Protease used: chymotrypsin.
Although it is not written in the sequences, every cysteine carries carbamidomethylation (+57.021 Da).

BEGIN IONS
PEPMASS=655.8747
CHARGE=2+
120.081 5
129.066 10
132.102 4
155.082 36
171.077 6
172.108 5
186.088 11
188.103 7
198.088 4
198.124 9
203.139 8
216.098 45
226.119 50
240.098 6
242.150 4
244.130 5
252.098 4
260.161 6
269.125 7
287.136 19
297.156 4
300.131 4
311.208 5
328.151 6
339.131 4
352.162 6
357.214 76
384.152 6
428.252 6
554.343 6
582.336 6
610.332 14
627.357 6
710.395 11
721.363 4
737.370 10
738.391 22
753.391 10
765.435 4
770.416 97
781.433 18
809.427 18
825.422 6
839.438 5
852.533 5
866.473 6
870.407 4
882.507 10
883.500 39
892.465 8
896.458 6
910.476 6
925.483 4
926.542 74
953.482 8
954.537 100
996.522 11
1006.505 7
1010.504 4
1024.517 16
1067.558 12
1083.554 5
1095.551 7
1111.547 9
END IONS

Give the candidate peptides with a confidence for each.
{"RQVAVTDIAPGAL": "confident"}

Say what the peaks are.
954.537: b9, 770.416: b7, 357.214: y4, 926.542: a9, 226.119: int. APG, 883.500: b8, 753.391: b7-NH3, 203.139: y2, 554.343: b5, 428.252: y5, 260.161: y3, 866.473: b8-NH3, 132.102: y1, 297.156: int. APGA, 242.150: y3-H2O